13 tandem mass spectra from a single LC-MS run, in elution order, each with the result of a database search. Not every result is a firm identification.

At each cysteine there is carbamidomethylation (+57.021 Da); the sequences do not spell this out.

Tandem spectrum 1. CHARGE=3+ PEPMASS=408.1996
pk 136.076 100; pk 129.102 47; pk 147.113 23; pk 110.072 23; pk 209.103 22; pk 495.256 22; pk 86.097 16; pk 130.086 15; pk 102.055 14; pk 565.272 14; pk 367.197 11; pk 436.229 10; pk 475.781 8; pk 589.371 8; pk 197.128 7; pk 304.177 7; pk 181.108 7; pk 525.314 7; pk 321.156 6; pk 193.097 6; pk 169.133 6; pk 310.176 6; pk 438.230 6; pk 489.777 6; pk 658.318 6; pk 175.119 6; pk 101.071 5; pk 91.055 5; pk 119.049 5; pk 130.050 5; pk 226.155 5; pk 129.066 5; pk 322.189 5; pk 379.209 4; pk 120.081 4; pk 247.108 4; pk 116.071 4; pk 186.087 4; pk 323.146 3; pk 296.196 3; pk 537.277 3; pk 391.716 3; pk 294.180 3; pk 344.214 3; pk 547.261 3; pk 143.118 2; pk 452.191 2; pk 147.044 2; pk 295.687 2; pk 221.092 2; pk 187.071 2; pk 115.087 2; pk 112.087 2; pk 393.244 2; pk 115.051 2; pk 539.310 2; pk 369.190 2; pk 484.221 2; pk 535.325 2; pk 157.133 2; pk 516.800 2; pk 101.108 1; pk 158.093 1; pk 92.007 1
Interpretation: HAIGGEYGAGYK
Reliability: 99%
Next best: none
Mods: none | Intensity explained: 75% | Cleavages seen: 10 of 11 | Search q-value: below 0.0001
Annotated peaks: 86.097 [Imm-L/I] | 101.071 [int GA-CO] | 101.108 [Imm-K] | 102.055 [Imm-E] | 110.072 [Imm-H] | 115.051 [int GG] | 129.066 [int GA] | 129.102 [y1-H2O] | 130.086 [y1-NH3] | 136.076 [Imm-Y] | 147.113 [y1] | 181.108 [a2] | 186.087 [int GAG] | 187.071 [int GE] | 193.097 [int YG-CO] | 209.103 [b2] | 221.092 [int YG] | 304.177 [b3-H2O] | 310.176 [y2] | 322.189 [b3] | 367.197 [y3] | 379.209 [b4] | 436.229 [b5] | 438.230 [y4] | 495.256 [y5] | 537.277 [a6] | 547.261 [b6-H2O] | 565.272 [b6] | 658.318 [y6]

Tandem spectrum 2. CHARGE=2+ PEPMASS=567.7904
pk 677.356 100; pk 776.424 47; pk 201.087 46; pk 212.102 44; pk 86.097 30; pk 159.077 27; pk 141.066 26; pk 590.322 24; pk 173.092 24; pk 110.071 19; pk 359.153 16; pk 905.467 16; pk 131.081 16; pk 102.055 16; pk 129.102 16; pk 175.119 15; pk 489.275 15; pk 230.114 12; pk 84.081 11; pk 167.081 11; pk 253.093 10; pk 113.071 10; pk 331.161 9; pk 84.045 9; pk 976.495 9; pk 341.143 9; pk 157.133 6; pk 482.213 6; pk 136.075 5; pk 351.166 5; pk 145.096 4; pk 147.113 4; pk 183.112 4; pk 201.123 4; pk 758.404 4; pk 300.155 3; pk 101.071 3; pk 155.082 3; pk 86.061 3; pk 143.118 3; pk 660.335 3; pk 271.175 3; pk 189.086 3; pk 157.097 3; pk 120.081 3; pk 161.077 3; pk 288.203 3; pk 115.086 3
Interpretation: not identified

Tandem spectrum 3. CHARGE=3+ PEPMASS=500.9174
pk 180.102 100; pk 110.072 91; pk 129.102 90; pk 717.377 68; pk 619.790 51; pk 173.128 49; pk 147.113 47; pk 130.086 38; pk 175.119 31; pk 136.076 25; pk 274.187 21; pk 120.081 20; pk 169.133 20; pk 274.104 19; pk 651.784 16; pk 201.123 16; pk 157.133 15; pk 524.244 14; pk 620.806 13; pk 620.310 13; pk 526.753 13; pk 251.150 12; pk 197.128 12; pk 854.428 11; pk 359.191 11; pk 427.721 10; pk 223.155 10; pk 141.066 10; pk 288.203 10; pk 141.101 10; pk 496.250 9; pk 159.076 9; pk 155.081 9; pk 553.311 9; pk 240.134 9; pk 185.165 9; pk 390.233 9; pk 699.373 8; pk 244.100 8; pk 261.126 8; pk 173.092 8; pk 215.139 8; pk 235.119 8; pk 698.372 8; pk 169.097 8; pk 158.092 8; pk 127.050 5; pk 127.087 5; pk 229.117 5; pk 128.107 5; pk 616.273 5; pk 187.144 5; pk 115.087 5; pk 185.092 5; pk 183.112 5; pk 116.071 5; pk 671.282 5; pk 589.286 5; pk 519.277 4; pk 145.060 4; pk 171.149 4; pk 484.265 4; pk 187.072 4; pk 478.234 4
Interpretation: no reliable match

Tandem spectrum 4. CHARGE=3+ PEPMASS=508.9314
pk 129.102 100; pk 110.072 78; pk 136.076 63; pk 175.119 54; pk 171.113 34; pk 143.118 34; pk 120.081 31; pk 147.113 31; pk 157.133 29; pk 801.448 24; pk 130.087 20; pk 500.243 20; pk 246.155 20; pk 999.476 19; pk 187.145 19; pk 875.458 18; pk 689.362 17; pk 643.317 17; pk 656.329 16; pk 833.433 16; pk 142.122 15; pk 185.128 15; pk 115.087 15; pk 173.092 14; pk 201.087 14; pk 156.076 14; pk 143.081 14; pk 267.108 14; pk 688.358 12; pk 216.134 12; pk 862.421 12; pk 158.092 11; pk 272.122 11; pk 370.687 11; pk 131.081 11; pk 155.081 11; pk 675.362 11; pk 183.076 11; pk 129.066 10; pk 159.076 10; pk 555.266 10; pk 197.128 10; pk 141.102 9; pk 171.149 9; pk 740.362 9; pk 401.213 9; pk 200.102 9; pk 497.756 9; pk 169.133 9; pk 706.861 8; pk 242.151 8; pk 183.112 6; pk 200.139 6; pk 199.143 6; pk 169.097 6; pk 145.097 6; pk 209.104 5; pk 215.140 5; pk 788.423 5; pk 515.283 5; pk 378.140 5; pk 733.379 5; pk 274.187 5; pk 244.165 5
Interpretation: not identified

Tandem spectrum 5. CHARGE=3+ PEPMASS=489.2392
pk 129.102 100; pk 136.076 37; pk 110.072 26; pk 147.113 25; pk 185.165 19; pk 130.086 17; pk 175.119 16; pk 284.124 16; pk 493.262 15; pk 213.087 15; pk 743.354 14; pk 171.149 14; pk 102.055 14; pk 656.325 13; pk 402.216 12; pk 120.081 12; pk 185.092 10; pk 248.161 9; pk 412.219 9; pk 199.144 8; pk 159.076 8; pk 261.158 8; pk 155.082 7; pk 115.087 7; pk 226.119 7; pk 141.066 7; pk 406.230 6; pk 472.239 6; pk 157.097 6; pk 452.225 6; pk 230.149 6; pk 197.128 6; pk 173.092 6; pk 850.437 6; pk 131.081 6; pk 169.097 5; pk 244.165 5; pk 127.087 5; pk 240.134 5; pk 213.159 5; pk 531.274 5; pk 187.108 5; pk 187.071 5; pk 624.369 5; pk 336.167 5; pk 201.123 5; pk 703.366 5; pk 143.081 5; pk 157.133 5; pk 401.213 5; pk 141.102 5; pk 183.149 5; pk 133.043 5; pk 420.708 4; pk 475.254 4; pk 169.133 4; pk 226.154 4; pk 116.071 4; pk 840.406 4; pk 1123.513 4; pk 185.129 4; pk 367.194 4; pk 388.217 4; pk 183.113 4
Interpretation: no confident match

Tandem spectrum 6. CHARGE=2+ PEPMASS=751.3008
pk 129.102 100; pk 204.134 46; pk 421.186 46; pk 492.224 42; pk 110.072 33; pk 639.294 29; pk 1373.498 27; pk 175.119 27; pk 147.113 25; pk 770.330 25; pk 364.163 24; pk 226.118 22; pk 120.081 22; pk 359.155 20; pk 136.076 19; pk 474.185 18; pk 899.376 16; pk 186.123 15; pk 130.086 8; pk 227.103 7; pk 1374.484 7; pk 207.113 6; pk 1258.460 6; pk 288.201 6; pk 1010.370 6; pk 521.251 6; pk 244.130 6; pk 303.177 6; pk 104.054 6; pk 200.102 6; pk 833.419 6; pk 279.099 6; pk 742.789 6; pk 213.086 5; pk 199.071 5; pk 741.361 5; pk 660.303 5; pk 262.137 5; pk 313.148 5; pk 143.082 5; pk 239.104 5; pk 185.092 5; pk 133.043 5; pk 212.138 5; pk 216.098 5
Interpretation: unidentified

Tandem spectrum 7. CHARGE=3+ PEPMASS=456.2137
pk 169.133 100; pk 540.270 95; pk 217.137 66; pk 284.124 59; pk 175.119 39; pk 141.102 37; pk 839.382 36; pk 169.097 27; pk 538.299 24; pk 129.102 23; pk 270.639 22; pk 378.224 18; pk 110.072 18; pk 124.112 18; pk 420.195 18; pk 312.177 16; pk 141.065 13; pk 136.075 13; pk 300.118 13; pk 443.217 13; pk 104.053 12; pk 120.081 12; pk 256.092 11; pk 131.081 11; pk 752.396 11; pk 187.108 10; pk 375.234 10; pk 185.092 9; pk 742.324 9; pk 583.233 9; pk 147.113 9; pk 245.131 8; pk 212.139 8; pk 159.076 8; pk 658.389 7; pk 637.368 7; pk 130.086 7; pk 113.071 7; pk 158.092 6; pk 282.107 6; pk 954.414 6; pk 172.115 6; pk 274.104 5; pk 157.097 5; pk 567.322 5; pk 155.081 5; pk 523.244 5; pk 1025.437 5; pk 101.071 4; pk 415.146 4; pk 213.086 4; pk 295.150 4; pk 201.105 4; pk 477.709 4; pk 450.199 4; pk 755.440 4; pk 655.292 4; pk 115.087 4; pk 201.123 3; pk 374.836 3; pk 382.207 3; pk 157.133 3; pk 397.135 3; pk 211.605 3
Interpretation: IMPADPSDPMHR
Reliability: 99%
Next best: none
Mods: none | Intensity explained: 59% | Cleavages seen: 10 of 11 | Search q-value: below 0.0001
Annotated peaks: 104.053 [Imm-M] | 110.072 [Imm-H] | 141.102 [int PA-CO] | 157.097 [int PS-CO] | 158.092 [y1-NH3] | 169.097 [int PA] | 175.119 [y1] | 185.092 [int PS] | 213.086 [int DP] | 217.137 [a2] | 245.131 [b2] | 270.639 [y4++] | 282.107 [int DPS-H2O] | 284.124 [int PAD] | 295.150 [y2-NH3] | 300.118 [int DPS] | 312.177 [y2] | 374.836 [y10+++] | 415.146 [int DPSD] | 420.195 [y7++] | 443.217 [y3] | 477.709 [y8++] | 523.244 [y4-NH3] | 540.270 [y4] | 583.233 [int PADPSD] | 655.292 [y5] | 742.324 [y6] | 839.382 [y7] | 954.414 [y8] | 1025.437 [y9]

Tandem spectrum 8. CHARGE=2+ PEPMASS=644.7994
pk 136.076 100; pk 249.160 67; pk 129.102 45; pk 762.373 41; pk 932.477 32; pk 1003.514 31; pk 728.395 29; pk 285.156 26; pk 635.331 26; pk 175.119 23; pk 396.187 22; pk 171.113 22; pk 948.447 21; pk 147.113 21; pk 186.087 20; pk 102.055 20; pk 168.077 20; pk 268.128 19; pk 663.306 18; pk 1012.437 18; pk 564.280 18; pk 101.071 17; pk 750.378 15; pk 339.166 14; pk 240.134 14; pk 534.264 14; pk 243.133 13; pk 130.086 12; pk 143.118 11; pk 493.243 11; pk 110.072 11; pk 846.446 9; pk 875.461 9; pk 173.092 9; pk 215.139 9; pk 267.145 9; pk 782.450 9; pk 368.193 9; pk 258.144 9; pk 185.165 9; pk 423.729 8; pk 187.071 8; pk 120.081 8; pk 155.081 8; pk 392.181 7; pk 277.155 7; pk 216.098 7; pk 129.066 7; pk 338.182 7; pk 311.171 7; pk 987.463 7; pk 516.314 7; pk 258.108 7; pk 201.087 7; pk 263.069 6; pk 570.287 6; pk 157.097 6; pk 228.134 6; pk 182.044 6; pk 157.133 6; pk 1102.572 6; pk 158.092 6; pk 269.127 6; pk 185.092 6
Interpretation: no confident match

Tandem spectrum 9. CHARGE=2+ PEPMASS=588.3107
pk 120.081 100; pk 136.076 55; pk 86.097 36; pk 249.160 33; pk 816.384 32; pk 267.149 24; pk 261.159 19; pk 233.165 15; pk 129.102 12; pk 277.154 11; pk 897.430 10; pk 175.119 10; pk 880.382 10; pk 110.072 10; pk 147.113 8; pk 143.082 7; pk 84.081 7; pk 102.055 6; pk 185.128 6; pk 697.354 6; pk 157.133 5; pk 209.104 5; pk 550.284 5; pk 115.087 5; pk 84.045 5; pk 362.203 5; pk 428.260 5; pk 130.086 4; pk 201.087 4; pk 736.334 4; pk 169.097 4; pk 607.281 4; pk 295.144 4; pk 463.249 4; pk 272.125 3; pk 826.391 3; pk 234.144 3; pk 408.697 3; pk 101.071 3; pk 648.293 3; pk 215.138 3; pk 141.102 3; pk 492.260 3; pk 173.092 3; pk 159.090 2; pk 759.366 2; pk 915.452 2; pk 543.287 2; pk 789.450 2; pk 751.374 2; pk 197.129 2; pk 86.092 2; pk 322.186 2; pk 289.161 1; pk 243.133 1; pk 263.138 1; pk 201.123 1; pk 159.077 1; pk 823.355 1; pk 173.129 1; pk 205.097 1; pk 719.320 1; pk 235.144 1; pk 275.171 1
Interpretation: FLVPATEENR
Reliability: 60%
Next best: none
Annotated peaks: 84.045 [Imm-E-H2O] | 86.097 [Imm-L/I] | 102.055 [Imm-E] | 120.081 [Imm-F] | 141.102 [int PA-CO] | 169.097 [int PA] | 173.092 [int AT] | 175.119 [y1] | 197.129 [int VP] | 233.165 [a2] | 261.159 [b2] | 289.161 [y2] | 408.697 [y7++] | 648.293 [y5] | 816.384 [y7] | 915.452 [y8]

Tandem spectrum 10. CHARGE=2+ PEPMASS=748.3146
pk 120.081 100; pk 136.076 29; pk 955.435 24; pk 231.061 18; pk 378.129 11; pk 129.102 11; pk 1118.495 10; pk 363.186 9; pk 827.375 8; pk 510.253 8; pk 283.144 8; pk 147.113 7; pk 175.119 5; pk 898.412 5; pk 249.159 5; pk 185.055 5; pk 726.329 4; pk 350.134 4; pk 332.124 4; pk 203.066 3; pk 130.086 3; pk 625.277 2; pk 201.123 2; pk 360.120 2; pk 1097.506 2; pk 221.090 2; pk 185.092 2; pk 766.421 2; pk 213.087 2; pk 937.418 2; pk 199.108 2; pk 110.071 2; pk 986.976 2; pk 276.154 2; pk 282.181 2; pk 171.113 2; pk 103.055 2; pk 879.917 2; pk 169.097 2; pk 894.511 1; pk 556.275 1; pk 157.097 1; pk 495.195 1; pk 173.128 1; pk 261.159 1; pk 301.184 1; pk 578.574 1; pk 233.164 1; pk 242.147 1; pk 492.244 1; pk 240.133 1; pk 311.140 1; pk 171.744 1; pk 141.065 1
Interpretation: no peptide assigned

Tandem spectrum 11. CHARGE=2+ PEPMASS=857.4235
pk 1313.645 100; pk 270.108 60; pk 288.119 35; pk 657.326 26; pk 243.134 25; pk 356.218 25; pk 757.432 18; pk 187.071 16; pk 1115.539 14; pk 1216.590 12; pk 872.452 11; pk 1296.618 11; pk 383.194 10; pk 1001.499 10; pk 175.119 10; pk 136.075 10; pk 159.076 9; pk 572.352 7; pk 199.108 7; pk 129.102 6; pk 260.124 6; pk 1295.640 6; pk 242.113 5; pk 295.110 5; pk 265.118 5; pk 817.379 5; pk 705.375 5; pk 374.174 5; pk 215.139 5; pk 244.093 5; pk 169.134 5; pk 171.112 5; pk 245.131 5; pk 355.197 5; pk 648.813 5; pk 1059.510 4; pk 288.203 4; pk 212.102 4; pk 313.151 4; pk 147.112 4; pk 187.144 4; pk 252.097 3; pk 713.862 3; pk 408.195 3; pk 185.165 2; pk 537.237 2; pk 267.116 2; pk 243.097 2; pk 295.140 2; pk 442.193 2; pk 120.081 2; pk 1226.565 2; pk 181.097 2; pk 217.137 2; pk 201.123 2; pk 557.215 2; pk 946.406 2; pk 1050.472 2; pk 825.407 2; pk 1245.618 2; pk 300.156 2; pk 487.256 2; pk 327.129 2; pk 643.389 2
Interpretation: no confident match

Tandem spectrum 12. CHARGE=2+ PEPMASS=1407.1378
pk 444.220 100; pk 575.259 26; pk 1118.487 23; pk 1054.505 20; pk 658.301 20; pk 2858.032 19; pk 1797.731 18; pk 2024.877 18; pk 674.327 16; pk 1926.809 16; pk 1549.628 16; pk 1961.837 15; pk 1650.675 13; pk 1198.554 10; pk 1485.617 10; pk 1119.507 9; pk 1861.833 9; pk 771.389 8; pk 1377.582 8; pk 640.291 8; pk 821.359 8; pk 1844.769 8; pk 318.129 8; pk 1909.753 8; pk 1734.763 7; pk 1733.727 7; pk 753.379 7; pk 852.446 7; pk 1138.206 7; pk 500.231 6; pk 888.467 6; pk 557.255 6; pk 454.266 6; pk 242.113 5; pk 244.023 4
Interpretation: TTDVTGTIVQFTGDDGSPAEM[+15.9949]VMPGDR
Reliability: 90%
Next best: none
Mods: oxidation on M21 | Intensity explained: 70% | Cleavages seen: 12 of 26 | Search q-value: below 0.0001
Annotated peaks: 242.113 [int GSP] | 318.129 [b3] | 444.220 [y4] | 500.231 [b5-H2O] | 557.255 [b6-H2O] | 575.259 [b6] | 658.301 [b7-H2O] | 674.327 [y6] | 771.389 [b8-H2O] | 821.359 [y7] | 888.467 [b9] | 1054.505 [y10-CH4SO] | 1118.487 [y10] | 1198.554 [y12-CH4SO] | 1377.582 [y13] | 1549.628 [y15] | 1650.675 [y16] | 1797.731 [y17] | 2024.877 [y19]

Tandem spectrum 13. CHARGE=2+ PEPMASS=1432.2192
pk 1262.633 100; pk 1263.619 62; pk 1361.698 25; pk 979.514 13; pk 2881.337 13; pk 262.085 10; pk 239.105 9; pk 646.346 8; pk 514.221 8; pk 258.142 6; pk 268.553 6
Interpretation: NM[+15.9949]ISGAAQADVALLMVPADGNFTTAIQK
Reliability: 50%
Next best: NMISGAAQADVALLM[+15.9949]VPADGNFTTAIQK, 5%
Positional isomers that this scan does not fully resolve.
Annotated peaks (best match): 258.142 [y2-NH3] | 262.085 [b2] | 979.514 [y9] | 1262.633 [y12] | 1361.698 [y13]

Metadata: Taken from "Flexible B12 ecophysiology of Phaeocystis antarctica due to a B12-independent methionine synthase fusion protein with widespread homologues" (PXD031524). Biological source: Phaeocystis antarctica. enzyme=trypsin. Acquisition instrument: Q Exactive.